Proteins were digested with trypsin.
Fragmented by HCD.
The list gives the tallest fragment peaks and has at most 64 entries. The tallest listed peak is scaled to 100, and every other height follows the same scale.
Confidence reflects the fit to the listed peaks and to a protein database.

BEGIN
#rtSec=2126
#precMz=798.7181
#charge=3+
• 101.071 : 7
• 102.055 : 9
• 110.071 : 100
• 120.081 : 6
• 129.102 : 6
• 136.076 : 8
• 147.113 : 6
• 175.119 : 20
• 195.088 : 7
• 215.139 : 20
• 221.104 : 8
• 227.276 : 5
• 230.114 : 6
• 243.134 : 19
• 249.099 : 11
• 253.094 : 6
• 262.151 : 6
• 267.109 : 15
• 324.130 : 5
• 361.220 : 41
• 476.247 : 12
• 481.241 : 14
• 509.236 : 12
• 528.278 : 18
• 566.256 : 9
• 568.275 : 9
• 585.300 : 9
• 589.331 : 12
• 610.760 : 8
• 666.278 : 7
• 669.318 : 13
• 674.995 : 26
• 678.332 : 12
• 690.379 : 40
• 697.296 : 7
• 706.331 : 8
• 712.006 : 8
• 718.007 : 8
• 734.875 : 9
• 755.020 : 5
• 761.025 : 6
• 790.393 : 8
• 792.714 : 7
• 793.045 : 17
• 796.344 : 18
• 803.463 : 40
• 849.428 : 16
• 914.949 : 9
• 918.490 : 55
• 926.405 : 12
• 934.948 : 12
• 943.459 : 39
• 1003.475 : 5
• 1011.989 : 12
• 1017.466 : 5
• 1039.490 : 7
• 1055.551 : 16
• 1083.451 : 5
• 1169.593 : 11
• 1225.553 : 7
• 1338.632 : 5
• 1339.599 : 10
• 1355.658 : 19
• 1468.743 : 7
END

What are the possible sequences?
1. LEEHGMTQLGENHDITLDVSR | very strong

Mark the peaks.
imm. Q = 101.071, imm. E = 102.055, imm. H = 110.071, y1 = 175.119, int(HG) = 195.088, a2 = 215.139, y4-NH3^2+ = 230.114, b2 = 243.134, int(EH-H2O) = 249.099, int(HD) = 253.094, y2 = 262.151, int(EH) = 267.109, int(EHG) = 324.130, y3 = 361.220, y4 = 476.247, a4 = 481.241, b4 = 509.236, y9^2+ = 528.278, b5 = 566.256, y10^2+ = 585.300, y5 = 589.331, y18^3+ = 674.995, y12^2+ = 678.332, y6 = 690.379, b6 = 697.296, y19^3+ = 718.007, y13^2+ = 734.875, y20^3+ = 761.025, y14-NH3^2+ = 790.393, parent-H2O^3+ = 792.714, parent-NH3^3+ = 793.045, b14^2+ = 796.344, y7 = 803.463, y15^2+ = 849.428, y16^2+ = 914.949, y8 = 918.490, b8 = 926.405, y17-NH3^2+ = 934.948, y17^2+ = 943.459, y18-NH3^2+ = 1003.475, y18^2+ = 1011.989, b18^2+ = 1017.466, b9 = 1039.490, y9 = 1055.551, y10 = 1169.593, b11 = 1225.553, y12-NH3 = 1338.632, b12 = 1339.599, y12 = 1355.658, y13 = 1468.743